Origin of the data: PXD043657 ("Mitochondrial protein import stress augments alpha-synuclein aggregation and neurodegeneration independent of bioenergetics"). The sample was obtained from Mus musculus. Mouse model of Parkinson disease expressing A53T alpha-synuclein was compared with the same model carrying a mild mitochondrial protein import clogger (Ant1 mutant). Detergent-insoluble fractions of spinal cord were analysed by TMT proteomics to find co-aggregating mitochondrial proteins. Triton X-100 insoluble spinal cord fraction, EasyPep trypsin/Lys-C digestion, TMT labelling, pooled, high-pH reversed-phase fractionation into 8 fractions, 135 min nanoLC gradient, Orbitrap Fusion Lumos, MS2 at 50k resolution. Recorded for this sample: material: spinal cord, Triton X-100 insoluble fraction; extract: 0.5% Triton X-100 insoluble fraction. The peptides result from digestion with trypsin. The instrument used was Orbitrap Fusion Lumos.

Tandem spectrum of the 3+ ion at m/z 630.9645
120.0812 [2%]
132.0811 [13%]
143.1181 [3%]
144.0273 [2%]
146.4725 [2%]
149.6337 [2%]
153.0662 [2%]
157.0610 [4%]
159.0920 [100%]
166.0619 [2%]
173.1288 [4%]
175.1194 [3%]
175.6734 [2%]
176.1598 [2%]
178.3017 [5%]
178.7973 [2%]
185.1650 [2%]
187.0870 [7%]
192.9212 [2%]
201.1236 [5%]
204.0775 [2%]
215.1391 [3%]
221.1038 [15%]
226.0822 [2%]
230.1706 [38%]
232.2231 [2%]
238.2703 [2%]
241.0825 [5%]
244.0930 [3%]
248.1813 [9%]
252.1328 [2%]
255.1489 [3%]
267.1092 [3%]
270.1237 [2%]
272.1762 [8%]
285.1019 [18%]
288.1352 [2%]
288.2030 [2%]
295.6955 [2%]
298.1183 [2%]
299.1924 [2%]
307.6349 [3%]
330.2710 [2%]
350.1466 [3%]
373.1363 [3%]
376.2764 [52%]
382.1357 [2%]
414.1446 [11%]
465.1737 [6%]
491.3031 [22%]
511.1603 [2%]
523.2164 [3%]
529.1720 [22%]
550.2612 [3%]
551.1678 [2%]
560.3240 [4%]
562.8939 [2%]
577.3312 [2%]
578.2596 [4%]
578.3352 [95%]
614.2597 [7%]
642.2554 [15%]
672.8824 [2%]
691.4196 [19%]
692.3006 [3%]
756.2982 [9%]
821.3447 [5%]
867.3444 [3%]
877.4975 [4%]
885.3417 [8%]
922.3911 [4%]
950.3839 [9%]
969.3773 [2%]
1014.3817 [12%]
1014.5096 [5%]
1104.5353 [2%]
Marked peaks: imm W (159.0920), internal IS-CO (173.1288), internal IS (201.1236), b2-CH4SO (221.1038), internal NE-H2O (226.0822), whole tag (230.1706), internal NE (244.0930), internal HE (267.1092), b2 (285.1019), b3-CH4SO (350.1466), internal NEE (373.1363), y1 (376.2764), internal HED (382.1357), b3 (414.1446), b4-CH4SO (465.1737), y2 (491.3031), b4-H2O (511.1603), b4 (529.1720), y3-H2O (560.3240), b5-CH4SO (578.2596), y3 (578.3352), a5 (614.2597), b5 (642.2554), y4 (691.4196), b6-CH4SO (692.3006), b6 (756.2982), b7-CH4SO (821.3447), y5 (877.4975), b7 (885.3417), b8-CH4SO (950.3839), b8 (1014.3817)
Suggested sequence: M[+15.9949]HEDINEEWISDK[+229.1629]
Posterior probability: 95%
Modified residues: oxidation on M1 and a TMT 6/10/11-plex tag on K13; Precursor mass error: +2.6 ppm; Intensity explained: 79%; Protein's organism: Mus musculus; Order not fixed by the main ion series: M1-H2